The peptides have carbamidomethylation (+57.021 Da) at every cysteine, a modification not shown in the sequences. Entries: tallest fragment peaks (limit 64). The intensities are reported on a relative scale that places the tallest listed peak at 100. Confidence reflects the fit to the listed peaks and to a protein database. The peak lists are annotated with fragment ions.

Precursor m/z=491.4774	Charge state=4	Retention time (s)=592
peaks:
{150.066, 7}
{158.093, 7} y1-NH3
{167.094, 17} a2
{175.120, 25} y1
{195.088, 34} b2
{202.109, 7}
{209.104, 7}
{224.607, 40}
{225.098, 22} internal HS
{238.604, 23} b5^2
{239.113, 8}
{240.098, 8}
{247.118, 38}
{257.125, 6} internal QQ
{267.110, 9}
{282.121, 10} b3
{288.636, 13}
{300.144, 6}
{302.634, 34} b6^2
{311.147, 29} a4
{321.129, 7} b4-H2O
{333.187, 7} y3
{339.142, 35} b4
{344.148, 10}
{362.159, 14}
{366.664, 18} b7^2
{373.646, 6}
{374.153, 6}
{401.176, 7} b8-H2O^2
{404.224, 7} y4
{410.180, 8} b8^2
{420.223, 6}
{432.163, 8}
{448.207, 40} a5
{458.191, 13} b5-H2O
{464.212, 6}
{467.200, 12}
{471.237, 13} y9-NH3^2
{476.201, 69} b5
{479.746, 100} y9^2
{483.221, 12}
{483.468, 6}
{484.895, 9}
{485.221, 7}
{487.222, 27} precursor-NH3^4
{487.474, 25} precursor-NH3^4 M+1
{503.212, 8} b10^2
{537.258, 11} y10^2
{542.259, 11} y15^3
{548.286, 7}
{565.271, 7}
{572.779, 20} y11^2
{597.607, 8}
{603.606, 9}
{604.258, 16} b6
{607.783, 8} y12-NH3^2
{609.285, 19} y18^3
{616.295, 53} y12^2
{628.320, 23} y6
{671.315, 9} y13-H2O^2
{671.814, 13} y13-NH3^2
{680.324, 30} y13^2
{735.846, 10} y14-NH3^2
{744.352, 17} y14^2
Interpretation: HGSGHQQSADSSRHSATGR
Certainty: very high
Mods: none | Explained intensity: 75% | Bond coverage: 14 of 18 | From protein: Filaggrin (FLG, P20930) | Residues: 384-402 | Species: Homo sapiens

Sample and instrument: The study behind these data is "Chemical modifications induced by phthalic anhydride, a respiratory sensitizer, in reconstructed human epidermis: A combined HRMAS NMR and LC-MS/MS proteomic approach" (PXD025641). The sample was prepared from Homo sapiens. Protease: trypsin. Which instrument? Q Exactive HF.